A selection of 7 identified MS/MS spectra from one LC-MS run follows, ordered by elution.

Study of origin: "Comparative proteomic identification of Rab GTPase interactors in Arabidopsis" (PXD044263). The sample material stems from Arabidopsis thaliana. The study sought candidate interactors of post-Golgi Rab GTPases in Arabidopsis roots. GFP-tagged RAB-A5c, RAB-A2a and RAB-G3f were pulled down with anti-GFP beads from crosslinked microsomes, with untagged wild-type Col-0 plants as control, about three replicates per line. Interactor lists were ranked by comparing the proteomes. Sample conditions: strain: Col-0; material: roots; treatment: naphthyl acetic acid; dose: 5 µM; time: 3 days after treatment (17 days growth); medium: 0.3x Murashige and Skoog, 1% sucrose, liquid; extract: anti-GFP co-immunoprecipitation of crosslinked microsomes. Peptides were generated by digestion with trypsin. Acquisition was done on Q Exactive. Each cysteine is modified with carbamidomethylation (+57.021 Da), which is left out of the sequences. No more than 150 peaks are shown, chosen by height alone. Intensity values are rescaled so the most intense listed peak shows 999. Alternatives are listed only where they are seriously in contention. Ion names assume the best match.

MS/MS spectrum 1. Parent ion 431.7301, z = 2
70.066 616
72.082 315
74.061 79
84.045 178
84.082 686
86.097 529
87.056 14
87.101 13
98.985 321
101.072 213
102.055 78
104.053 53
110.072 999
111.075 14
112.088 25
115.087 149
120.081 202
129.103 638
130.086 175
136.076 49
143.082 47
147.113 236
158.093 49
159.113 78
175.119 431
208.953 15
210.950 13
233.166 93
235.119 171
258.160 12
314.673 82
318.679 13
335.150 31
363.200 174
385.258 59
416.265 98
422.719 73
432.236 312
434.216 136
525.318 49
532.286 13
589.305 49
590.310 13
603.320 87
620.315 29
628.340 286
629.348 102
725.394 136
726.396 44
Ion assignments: {"175.119": "y1", "416.265": "y3", "628.340": "y5", "314.673": "y5++", "725.394": "y6", "363.200": "y6++", "235.119": "b2", "158.093": "y1-NH3", "70.066": "P immonium", "84.045": "Q-NH3 immonium", "86.097": "L/I immonium", "101.072": "Q immonium", "110.072": "H immonium", "112.088": "R-NH3 immonium", "87.101": "L/I immonium M+1", "111.075": "H immonium M+1", "629.348": "y5 M+1", "726.396": "y6 M+1"}
What it could be:
1) HPPDQIR (0.85)
Precursor error: -0.1 ppm
Intensity explained: 50%

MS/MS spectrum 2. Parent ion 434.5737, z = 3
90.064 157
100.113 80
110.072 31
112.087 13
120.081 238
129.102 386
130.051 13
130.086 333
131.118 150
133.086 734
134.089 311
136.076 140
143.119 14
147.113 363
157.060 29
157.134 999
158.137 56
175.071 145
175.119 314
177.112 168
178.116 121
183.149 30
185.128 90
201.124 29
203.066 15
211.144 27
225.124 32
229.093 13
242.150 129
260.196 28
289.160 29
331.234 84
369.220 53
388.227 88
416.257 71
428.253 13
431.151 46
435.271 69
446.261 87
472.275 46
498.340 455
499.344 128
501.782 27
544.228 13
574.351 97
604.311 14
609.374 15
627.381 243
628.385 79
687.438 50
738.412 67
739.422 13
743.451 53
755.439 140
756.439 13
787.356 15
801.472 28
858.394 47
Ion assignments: {"147.113": "y1", "260.196": "y2", "331.234": "y3", "446.261": "y4", "574.351": "y5", "687.438": "y6", "501.782": "y9++", "185.128": "b2", "129.102": "y1-H2O", "130.086": "y1-NH3", "428.253": "y4-H2O", "157.134": "a2", "431.151": "DSNN internal", "158.137": "a2 M+1"}
What it could be:
1) AIDSNNLKDALK (0.99)
Precursor error: +0.5 ppm
Intensity explained: 37%

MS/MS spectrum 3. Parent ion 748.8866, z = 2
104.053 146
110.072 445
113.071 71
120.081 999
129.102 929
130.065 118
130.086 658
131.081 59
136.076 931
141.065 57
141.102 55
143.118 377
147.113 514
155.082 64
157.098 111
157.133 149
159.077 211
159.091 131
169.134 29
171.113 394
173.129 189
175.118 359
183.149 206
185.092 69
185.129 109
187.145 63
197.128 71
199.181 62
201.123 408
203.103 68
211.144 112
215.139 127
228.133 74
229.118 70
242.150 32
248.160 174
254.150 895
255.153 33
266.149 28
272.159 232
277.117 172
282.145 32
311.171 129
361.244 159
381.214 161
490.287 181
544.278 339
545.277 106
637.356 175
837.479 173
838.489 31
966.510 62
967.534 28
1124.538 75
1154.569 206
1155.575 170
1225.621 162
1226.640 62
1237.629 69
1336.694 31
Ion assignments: {"147.113": "y1", "248.160": "y2", "361.244": "y3", "490.287": "y4", "637.356": "y5", "837.479": "y7", "966.510": "y8", "1154.569": "y10", "1225.621": "y11", "159.077": "b2", "272.159": "b3", "129.102": "y1-H2O", "130.086": "y1-NH3", "141.065": "b2-H2O", "254.150": "b3-H2O", "131.081": "a2", "157.133": "LA-CO internal", "173.129": "SL-CO internal", "185.129": "LA internal", "187.145": "LT-CO internal", "197.128": "LT-H2O internal", "201.123": "SL internal", "215.139": "LT internal", "242.150": "LAG internal", "277.117": "FE internal", "104.053": "M immonium", "120.081": "F immonium", "255.153": "b3-H2O M+1", "838.489": "y7 M+1", "1155.575": "y10 M+1"}
What it could be:
1) ASLAGMESIFELTK (0.99)
Precursor error: -0.4 ppm
Intensity explained: 61%

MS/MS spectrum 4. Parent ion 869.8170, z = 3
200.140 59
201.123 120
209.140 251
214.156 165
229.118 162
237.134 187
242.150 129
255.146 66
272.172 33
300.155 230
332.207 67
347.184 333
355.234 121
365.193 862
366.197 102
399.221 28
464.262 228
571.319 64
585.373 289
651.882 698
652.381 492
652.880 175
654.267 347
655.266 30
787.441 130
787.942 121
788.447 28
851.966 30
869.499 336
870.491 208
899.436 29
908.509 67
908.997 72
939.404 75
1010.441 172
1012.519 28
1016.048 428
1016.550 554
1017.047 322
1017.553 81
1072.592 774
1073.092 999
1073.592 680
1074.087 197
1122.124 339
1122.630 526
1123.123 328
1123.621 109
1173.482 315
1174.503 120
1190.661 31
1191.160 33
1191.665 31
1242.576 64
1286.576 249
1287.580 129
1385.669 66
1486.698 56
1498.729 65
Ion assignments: {"272.172": "y2", "585.373": "y5", "651.882": "y11++", "787.441": "y14++", "851.966": "y15++", "908.509": "y16++", "1016.048": "y18++", "1072.592": "y19++", "1122.124": "y20++", "365.193": "b3", "464.262": "b4", "1190.661": "b11", "255.146": "y2-NH3", "347.184": "b3-H2O", "200.140": "a2", "201.123": "LS internal", "209.140": "HV-CO internal", "214.156": "QL-CO internal", "229.118": "DL internal", "237.134": "HV internal", "242.150": "QL internal", "300.155": "LEG internal", "366.197": "b3 M+1", "652.381": "y11++ M+1", "652.880": "y11++ M+2", "787.942": "y14++ M+1", "788.447": "y14++ M+2", "1016.550": "y18++ M+1", "1017.047": "y18++ M+2", "1017.553": "y18++ M+3", "1073.092": "y19++ M+1", "1073.592": "y19++ M+2", "1074.087": "y19++ M+3", "1122.630": "y20++ M+1", "1123.123": "y20++ M+2", "1123.621": "y20++ M+3", "1191.665": "b11 M+1"}
What it could be:
1) NLHVLSQLEGVDLGIYRDTVLPR (0.90)
Precursor error: +4.3 ppm
Intensity explained: 79%

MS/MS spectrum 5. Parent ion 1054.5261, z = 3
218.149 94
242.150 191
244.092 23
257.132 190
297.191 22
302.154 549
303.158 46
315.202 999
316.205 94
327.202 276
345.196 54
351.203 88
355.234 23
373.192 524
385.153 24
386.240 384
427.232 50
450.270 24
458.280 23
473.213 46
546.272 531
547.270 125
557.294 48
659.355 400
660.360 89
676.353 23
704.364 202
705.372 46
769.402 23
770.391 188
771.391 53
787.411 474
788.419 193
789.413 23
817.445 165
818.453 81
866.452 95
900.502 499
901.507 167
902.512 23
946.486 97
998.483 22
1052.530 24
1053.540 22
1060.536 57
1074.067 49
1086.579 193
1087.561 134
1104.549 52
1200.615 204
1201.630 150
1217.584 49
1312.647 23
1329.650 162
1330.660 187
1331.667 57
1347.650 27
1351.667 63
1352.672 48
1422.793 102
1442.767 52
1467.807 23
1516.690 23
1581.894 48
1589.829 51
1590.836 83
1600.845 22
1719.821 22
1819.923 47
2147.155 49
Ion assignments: {"218.149": "y2", "315.202": "y3", "386.240": "y4", "546.272": "y5", "659.355": "y6", "787.411": "y7", "900.502": "y8", "1086.579": "y9", "1200.615": "y10", "1329.650": "y11", "1442.767": "y12", "1589.829": "y13", "1819.923": "y15", "302.154": "b3", "373.192": "b4", "1719.821": "b16", "297.191": "y3-H2O", "770.391": "y7-NH3", "1312.647": "y11-NH3", "345.196": "a4", "244.092": "EN internal", "327.202": "PTK internal", "355.234": "IQI internal", "557.294": "PTKTE internal", "704.364": "PTKTEF internal", "303.158": "b3 M+1", "316.205": "y3 M+1", "660.360": "y6 M+1", "705.372": "PTKTEF internal M+1", "771.391": "y7-NH3 M+1", "788.419": "y7 M+1", "901.507": "y8 M+1", "902.512": "y8 M+2", "1330.660": "y11 M+1", "1331.667": "y11 M+2", "1590.836": "y13 M+1"}
What it could be:
1) GLMAIEDNTAPTKTEFIENWIQICAPAK (0.99)
Precursor error: -0.3 ppm
Intensity explained: 76%
Looks chimeric with: AVAGAGVLSGYDKLQLIVFGK/2 at m/z 1053.60, with b3 242.150, y3 351.203, b6 427.232, y4 450.270

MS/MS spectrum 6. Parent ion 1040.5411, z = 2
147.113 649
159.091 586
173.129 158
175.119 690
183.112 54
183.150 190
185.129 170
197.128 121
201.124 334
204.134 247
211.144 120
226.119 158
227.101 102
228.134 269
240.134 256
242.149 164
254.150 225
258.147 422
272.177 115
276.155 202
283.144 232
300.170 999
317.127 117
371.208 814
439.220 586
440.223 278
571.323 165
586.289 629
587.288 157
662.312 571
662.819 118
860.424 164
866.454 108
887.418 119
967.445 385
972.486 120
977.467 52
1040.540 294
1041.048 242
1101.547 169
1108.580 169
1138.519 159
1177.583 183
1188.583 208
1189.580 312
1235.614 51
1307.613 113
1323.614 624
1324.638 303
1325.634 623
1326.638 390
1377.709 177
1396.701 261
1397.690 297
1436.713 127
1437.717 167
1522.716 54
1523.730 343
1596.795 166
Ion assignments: {"147.113": "y1", "276.155": "y2", "439.220": "y3", "586.289": "y4", "1101.547": "y9", "1188.583": "y10", "1325.634": "y11", "1596.795": "y14", "300.170": "b2", "371.208": "b3", "571.323": "b5", "1108.580": "b10", "258.147": "y2-H2O", "1307.613": "y11-H2O", "1377.709": "b13-H2O", "272.177": "a2", "1040.540": "precursor++", "173.129": "LS-CO internal", "183.112": "LS-H2O internal", "185.129": "AL internal", "201.124": "LS internal", "159.091": "W immonium", "440.223": "y3 M+1", "587.288": "y4 M+1", "1041.048": "precursor++ M+1", "1326.638": "y11 M+1"}
What it could be:
1) LWALSLAHSELSSVFYEK (0.99)
Precursor error: -0.0 ppm
Intensity explained: 54%

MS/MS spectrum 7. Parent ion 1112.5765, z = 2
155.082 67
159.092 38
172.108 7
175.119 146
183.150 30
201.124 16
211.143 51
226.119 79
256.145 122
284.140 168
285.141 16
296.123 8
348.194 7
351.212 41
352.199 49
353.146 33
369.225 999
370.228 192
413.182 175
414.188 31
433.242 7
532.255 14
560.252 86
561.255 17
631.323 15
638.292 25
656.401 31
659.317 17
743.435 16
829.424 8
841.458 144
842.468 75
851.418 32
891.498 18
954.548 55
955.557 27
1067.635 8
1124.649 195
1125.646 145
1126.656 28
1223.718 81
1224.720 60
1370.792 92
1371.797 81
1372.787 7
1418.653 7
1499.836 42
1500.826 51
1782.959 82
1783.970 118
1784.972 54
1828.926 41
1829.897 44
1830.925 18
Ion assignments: {"175.119": "y1", "369.225": "y3", "631.323": "y5", "841.458": "y7", "954.548": "y8", "1067.635": "y9", "1124.649": "y10", "1223.718": "y11", "1370.792": "y12", "1499.836": "y13", "1782.959": "y15", "351.212": "y3-H2O", "352.199": "y3-NH3", "296.123": "b3-H2O", "353.146": "b4-H2O", "155.082": "PG internal", "183.150": "LP-CO internal", "211.143": "LP internal", "226.119": "PGA internal", "256.145": "PW-CO internal", "284.140": "PW internal", "413.182": "PWE internal", "560.252": "PWEF internal", "638.292": "PGAPWE internal", "659.317": "PWEFV internal", "159.092": "W immonium", "285.141": "PW internal M+1", "370.228": "y3 M+1", "414.188": "PWE internal M+1", "561.255": "PWEF internal M+1", "842.468": "y7 M+1", "955.557": "y8 M+1", "1125.646": "y10 M+1", "1126.656": "y10 M+2", "1224.720": "y11 M+1", "1371.797": "y12 M+1", "1500.826": "y13 M+1", "1783.970": "y15 M+1", "1784.972": "y15 M+2"}
What it could be:
1) ESPGAPWEFVGLLPLFDPPR (0.99)
Precursor error: +0.9 ppm
Intensity explained: 93%